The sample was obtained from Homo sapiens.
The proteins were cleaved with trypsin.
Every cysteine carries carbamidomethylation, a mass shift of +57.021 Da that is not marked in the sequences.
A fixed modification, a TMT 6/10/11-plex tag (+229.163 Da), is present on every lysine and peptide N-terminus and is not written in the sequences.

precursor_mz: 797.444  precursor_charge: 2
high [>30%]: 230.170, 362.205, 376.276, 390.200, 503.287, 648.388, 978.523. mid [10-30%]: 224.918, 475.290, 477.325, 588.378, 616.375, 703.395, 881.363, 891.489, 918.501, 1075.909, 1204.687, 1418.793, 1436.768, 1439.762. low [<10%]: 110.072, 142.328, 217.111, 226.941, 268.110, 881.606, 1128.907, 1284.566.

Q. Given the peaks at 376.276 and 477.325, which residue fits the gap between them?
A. The difference is 101.049, which corresponds to threonine (T), residue mass 101.048.

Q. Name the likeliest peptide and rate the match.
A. CLISGWGNTK (prob. 99%)

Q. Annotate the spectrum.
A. {"376.276": "y(1)+", "477.325": "y(2)+", "648.388": "y(4)+", "891.489": "y(6)+", "978.523": "y(7)+", "1204.687": "y(9)+", "390.200": "b(1)+", "503.287": "b(2)+", "616.375": "b(3)+", "703.395": "b(4)+", "362.205": "a(1)+", "475.290": "a(2)+", "588.378": "a(3)+", "230.170": "tag ion"}

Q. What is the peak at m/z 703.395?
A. m/z 703.395 is b(4)+: the first 4 residues (CLIS), charge 1+.

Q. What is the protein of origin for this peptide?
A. Serine protease 1 (PRSS1, P00760, Bos taurus), residues 139 to 148; it is shared, with other genes numbering 1.

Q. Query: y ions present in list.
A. y1, y2, y4, y6, y7 and y9.